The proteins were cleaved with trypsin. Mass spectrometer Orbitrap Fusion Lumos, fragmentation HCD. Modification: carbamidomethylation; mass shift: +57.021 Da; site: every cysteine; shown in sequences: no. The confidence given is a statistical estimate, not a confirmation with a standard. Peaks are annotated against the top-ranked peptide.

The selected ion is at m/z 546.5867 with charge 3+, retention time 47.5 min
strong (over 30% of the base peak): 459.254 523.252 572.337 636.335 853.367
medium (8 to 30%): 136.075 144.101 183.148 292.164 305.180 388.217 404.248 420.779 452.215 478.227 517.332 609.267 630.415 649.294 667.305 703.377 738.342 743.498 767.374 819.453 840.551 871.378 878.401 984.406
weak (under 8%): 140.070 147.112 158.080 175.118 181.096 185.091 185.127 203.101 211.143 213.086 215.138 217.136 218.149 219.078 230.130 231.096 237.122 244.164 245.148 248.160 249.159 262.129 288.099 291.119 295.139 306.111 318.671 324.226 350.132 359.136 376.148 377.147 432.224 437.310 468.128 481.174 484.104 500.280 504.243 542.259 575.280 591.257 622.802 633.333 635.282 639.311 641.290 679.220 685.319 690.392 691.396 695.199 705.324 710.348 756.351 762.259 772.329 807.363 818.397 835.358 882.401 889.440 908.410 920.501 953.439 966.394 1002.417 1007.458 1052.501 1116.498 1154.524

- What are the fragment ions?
  147.112 [y1 +K]; 218.149 [y2 +A]; 305.180 [y3 +S]; 452.215 [y4 +M(+15.99)]; 523.252 [y5 +A]; 262.129 [y5++]; 636.335 [y6 +L]; 318.671 [y6++]; 767.374 [y7 +M]; 882.401 [y8 +D]; 953.439 [y9 +A]; 1116.498 [y10 +Y]; 622.802 [y11++ +K]; 231.096 [b2 +ET]; 685.319 [b5 +YKY]; 756.351 [b6 +A]; 871.378 [b7 +D]; 1002.417 [b8 +M]; 388.217 [y4-CH4SO]; 459.254 [y5-CH4SO]; 230.130 [y5-CH4SO++]; 572.337 [y6-CH4SO]; 703.377 [y7-CH4SO]; 889.440 [y9-CH4SO]; 1052.501 [y10-CH4SO]; 213.086 [b2-H2O]; 376.148 [b3-H2O]; 504.243 [b4-H2O]; 667.305 [b5-H2O]; 738.342 [b6-H2O]; 853.367 [b7-H2O]; 984.406 [b8-H2O]; 203.101 [a2]; 185.127 [LA internal]; 219.078 [AM(+15.99) internal]; 288.099 [AM(+15.99)S-H2O internal]; 292.164 [YK internal]; 306.111 [AM(+15.99)S internal]; 350.132 [YAD internal]; 377.147 [AM(+15.99)SA internal]; 478.227 [KYAD internal]; 481.174 [YADM internal]; 136.075 [Y immonium]

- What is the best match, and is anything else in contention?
  1. ETYKYADMLAM(+15.99)SAK: 0.99

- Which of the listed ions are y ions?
  y1, y2, y3, y4, y5, y6, y7, y8, y9, y10 and y11.

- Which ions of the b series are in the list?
  b2, b5, b6, b7 and b8.

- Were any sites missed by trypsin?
  Uncut after K4; total 1.

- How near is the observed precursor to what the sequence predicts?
  Compared with the calculated m/z (546.5898), the error amounts to -5.7 ppm.